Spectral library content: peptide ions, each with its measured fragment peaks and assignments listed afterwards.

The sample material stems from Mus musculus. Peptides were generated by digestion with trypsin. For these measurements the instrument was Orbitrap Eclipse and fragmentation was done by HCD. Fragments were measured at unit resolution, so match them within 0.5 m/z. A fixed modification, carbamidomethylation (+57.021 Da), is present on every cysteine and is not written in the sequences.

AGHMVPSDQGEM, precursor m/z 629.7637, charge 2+
  186.1 ... 42
  187.0 ... 189
  201.2 ... 40
  204.1 ... 55
  244.1 ... 46
  261.0 ... 183 [y2-H2O]
  266.2 ... 192 [b3]
  279.1 ... 42 [y2]
  297.2 ... 42
  298.1 ... 55
  300.2 ... 48
  301.0 ... 71
  303.2 ... 53
  318.1 ... 42 [y3-H2O]
  336.2 ... 71 [y3]
  338.9 ... 45
  365.1 ... 47
  369.3 ... 112 [a4]
  395.2 ... 44
  397.2 ... 421 [b4]
  398.2 ... 120 [b4 M+1]
  406.7 ... 84
  413.2 ... 46
  426.8 ... 71
  428.2 ... 112
  434.8 ... 42
  440.2 ... 81
  441.3 ... 134
  453.3 ... 65
  462.2 ... 107
  468.2 ... 198 [a5]
  476.7 ... 39
  481.9 ... 120
  485.3 ... 58
  490.7 ... 259 [b10++]
  496.2 ... 999 [b5]
  497.2 ... 96 [b5 M+1]
  505.7 ... 94
  527.9 ... 48
  554.1 ... 41
  555.3 ... 71
  569.1 ... 50
  580.3 ... 88
  586.3 ... 83
  597.0 ... 68
  607.5 ... 50
  612.2 ... 73
  614.3 ... 267
  620.8 ... 145 [precursor-H2O++]
  680.2 ... 55
  729.4 ... 53
  746.2 ... 76 [y7-NH3]
  763.4 ... 428 [y7]
  795.5 ... 151 [b8]
  801.2 ... 54
  824.4 ... 41
  887.4 ... 41
  895.5 ... 49 [a9]
  905.5 ... 70 [b9-H2O]
  923.5 ... 309 [b9]
  956.5 ... 107
  980.5 ... 307 [b10]
  981.5 ... 57 [b10 M+1]
  1055.5 ... 74
Est. probability: 0.99

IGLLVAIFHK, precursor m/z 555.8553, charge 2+
  179.0 ... 70
  185.1 ... 62
  199.2 ... 177
  227.2 ... 132
  229.2 ... 53
  231.1 ... 60
  232.3 ... 57
  239.2 ... 93
  245.2 ... 50
  249.1 ... 51
  251.1 ... 93
  266.1 ... 163 [b3-H2O or y2-H2O]
  267.0 ... 52
  272.2 ... 41
  283.8 ... 35
  284.3 ... 637 [b3 or y2]
  285.2 ... 47
  355.2 ... 68
  369.2 ... 124
  383.3 ... 159
  397.3 ... 132 [b4]
  413.3 ... 38 [y3-H2O]
  414.2 ... 83 [y3-NH3 or y7++]
  431.3 ... 184 [y3]
  433.7 ... 81
  442.8 ... 40
  444.3 ... 59
  454.3 ... 61
  468.3 ... 70
  469.3 ... 52
  470.7 ... 150 [y8++]
  484.2 ... 36
  488.2 ... 44
  496.8 ... 73
  499.4 ... 250 [y9++]
  544.3 ... 145 [y4]
  546.7 ... 46
  567.5 ... 67 [b6]
  568.3 ... 51
  579.3 ... 83
  586.5 ... 38
  597.4 ... 44 [y5-H2O]
  600.7 ... 53
  615.4 ... 634 [y5]
  625.5 ... 40
  657.9 ... 39
  678.4 ... 36
  686.4 ... 38
  696.4 ... 42 [y6-H2O]
  697.7 ... 68
  714.5 ... 999 [y6]
  754.2 ... 118
  756.4 ... 135
  776.6 ... 47
  827.6 ... 551 [y7]
  828.4 ... 94 [y7 M+1]
  851.5 ... 61
  862.5 ... 46
  866.5 ... 41
  884.4 ... 191
  940.6 ... 125 [y8]
  964.5 ... 40 [b9]
  997.7 ... 485 [y9]
  1036.5 ... 46
Est. probability: 0.99

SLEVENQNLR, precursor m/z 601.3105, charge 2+
  183.1 ... 73 [b2-H2O]
  185.1 ... 54
  187.1 ... 110
  201.1 ... 806 [b2]
  229.2 ... 106
  233.1 ... 53
  234.2 ... 45
  243.2 ... 67
  244.3 ... 47
  258.2 ... 58
  260.1 ... 45
  277.1 ... 43
  288.2 ... 111 [y2]
  330.2 ... 459 [b3]
  340.0 ... 68
  358.6 ... 46
  361.1 ... 45
  385.2 ... 67 [y3-NH3]
  389.0 ... 48
  402.4 ... 183 [y3]
  407.3 ... 51
  429.2 ... 108 [b4]
  477.2 ... 54
  482.1 ... 50
  487.3 ... 45
  501.3 ... 52 [y8++]
  503.4 ... 44
  512.3 ... 70 [y4-H2O]
  527.2 ... 54
  530.2 ... 103 [y4]
  552.4 ... 107
  557.2 ... 55
  558.9 ... 49
  561.2 ... 46
  562.7 ... 51
  564.7 ... 179
  565.3 ... 49
  573.3 ... 56
  574.6 ... 46
  582.3 ... 54
  583.2 ... 118
  584.2 ... 56
  591.2 ... 77
  592.5 ... 241 [precursor-H2O++]
  595.2 ... 97
  627.4 ... 64 [y5-NH3]
  629.4 ... 50
  644.3 ... 486 [y5]
  651.6 ... 55
  675.2 ... 54
  699.3 ... 85
  711.8 ... 46
  755.3 ... 51
  755.8 ... 56
  756.4 ... 91 [y6-NH3]
  773.3 ... 843 [y6]
  774.2 ... 183 [y6 M+1]
  872.5 ... 999 [y7]
  983.5 ... 221 [y8-H2O]
  984.4 ... 70
  1001.1 ... 45
  1001.6 ... 992 [y8]
  1002.6 ... 76 [y8 M+1]
  1064.5 ... 49
Est. probability: 0.99